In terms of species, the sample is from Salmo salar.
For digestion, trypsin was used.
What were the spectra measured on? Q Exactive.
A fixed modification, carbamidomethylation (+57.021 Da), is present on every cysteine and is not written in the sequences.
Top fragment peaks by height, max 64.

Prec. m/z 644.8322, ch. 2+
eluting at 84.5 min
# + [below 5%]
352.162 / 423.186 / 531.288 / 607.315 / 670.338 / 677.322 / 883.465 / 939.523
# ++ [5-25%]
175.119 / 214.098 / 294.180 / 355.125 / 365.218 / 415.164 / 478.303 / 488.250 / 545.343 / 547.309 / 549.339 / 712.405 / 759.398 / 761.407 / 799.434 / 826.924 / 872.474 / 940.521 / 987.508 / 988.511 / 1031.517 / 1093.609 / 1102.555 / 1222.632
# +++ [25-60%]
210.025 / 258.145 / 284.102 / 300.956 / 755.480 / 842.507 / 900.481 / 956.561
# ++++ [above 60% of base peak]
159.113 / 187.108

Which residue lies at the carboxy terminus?
K, that is, lysine.

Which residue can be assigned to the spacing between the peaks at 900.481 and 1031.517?
Observed 131.036, residue mass 131.040, matched to methionine (M).

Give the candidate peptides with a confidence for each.
SVAMTSYALAFK
Est. probability: 99%
Alternatives: none close

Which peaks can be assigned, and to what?
159.113  a2
187.108  b2
258.145  b3
294.180  y2
365.218  y3
423.186  internal TSYA
478.303  y4
549.339  y5
712.405  y6
799.434  y7
900.481  y8
1031.517  y9
1102.555  y10

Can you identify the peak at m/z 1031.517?
The identity of the m/z 1031.517 peak is y9: the last 9 residues (MTSYALAFK), charge 1+.

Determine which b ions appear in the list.
b2 and b3.